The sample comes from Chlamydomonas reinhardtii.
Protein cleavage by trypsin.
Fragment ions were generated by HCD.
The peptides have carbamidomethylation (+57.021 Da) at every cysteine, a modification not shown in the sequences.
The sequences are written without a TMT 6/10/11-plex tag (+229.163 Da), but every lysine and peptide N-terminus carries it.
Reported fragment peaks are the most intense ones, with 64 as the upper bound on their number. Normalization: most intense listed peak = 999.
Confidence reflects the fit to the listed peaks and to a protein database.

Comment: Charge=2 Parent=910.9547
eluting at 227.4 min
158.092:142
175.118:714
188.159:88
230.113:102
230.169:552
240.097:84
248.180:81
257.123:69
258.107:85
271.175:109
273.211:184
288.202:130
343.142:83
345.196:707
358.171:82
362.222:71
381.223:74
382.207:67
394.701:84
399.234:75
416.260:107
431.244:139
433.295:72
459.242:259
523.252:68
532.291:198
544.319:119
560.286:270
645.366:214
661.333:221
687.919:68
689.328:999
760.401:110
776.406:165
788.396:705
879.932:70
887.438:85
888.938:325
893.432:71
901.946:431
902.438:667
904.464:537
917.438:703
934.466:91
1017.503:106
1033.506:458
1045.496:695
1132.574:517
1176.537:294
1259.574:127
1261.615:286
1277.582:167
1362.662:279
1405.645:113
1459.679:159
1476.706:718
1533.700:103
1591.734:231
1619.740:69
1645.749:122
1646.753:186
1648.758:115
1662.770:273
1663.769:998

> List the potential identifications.
DNTEVEQMTQQIR
Estimated probability: 99%

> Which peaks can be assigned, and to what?
- y1-NH3+, 158.092
- y1+, 175.118
- internal-TQ, 230.113
- intact tag, 230.169
- internal-EQ-H2O, 240.097
- internal-QQ, 257.123
- internal-EQ, 258.107
- y2-NH3+, 271.175
- y2+, 288.202
- b1+, 345.196
- internal-TQQ, 358.171
- y3-NH3+, 399.234
- y3+, 416.260
- a2+, 431.244
- b2+, 459.242
- a3+, 532.291
- y4+, 544.319
- b3+, 560.286
- y5+, 645.366
- a4+, 661.333
- b4+, 689.328
- a5+, 760.401
- y6+, 776.406
- b5+, 788.396
- y7-NH3+, 887.438
- parent-H2O++, 901.946
- parent-NH3++, 902.438
- y7+, 904.464
- b6+, 917.438
- a7+, 1017.503
- y8+, 1033.506
- b7+, 1045.496
- y9+, 1132.574
- b8+, 1176.537
- b9-H2O+, 1259.574
- y10+, 1261.615
- b9+, 1277.582
- y11+, 1362.662
- b10+, 1405.645
- y12-NH3+, 1459.679
- y12+, 1476.706
- b11+, 1533.700

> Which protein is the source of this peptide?
Intraflagellar transport protein 74 (IFT74, Q6RCE1), residues 358 to 370.

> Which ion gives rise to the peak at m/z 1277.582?
The peak at m/z 1277.582 is b9+: the first 9 residues (DNTEVEQMT), charge 1+.